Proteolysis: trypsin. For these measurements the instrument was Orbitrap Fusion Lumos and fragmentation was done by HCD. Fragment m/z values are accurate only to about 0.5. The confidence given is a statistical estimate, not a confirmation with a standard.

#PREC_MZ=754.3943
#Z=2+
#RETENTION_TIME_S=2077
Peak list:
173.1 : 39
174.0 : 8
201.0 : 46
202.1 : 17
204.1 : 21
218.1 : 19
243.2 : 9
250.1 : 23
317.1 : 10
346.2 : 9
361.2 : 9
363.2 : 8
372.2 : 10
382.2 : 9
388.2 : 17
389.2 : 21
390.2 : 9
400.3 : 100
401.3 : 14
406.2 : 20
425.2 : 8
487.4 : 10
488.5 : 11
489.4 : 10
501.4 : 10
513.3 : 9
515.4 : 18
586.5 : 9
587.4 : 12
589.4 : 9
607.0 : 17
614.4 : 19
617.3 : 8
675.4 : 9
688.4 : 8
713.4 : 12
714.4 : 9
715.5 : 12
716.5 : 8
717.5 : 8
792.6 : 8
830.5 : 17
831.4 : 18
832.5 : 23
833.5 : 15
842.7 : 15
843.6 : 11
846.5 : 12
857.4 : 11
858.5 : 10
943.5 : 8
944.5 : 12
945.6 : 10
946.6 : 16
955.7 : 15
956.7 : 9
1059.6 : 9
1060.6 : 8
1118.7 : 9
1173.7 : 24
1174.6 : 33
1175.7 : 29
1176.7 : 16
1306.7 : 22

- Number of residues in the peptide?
  A total of 13 residues.

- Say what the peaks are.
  {"y_4": 400.3, "a_2": 250.1, "b_3-NH3": 389.2, "y_2": 204.1, "b_3": 406.2, "y_6": 614.4, "b_3-H2O": 388.2, "y_8": 842.7, "y_9": 955.7, "y_4 isotope": 401.3, "y_7": 713.4, "y_9 isotope": 956.7, "y_5": 513.3, "y_4-H2O": 382.2}

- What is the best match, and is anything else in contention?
  NYQM[+15.9949]LEVTIPVGK
Assignment confidence: almost certain, 99%

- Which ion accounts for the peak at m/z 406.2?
  For m/z 406.2, the assignment is b_3: the first 3 residues (NYQ), charge 1+.

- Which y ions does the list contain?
  y2, y4, y5, y6, y7, y8 and y9.

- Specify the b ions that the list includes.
  b3.